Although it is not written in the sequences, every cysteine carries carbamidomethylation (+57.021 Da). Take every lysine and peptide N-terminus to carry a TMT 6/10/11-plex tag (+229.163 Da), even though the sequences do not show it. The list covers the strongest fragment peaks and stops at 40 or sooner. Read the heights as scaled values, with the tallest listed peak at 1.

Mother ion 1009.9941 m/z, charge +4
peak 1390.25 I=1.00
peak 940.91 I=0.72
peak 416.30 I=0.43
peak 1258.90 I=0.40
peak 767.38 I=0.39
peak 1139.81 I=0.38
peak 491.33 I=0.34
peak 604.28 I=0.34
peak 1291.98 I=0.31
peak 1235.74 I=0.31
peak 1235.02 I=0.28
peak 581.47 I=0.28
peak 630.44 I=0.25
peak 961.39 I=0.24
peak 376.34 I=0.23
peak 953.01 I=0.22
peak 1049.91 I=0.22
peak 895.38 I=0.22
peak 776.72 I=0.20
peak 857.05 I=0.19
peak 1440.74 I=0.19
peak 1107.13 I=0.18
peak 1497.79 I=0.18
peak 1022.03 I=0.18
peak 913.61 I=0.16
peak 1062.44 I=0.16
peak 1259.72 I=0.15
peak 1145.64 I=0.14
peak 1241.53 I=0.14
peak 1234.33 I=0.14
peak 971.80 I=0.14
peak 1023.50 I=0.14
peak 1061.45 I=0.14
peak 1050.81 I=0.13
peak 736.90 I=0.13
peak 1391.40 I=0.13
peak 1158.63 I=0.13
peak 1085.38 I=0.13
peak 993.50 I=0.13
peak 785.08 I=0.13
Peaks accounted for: 376.34 -> y1; 416.30 -> b2; 491.33 -> y2; 581.47 -> b10-H3PO4²⁺; 604.28 -> y3; 767.38 -> y4; 895.38 -> y5; 940.91 -> y15²⁺; 961.39 -> b17-H2O²⁺; 1023.50 -> y6; 1049.91 -> y17²⁺; 1158.63 -> b9; 1235.02 -> y21²⁺; 1235.74 -> b23²⁺; 1241.53 -> b10-H2O; 1291.98 -> y22²⁺
Best match: SVPS[Phospho]PGPLNTPVNPSSVMSPAGSSQAEEQQYLDK
Probability: 80%
Competing matches: S[Phospho]VPSPGPLNTPVNPSSVMSPAGSSQAEEQQYLDK (5%)
Precursor neutral mass: 4035.947 Da

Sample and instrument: Source organism: Homo sapiens. Sample conditions: strain: HEK293T; material: cells; extract: phosphopeptide enrichment (Fe-NTA); fraction: 6. The proteins were cleaved with trypsin. Tandem mass spectra were obtained on Orbitrap Fusion Lumos by means of CID fragmentation. Low-resolution MS/MS; allow 0.5 m/z on fragment masses.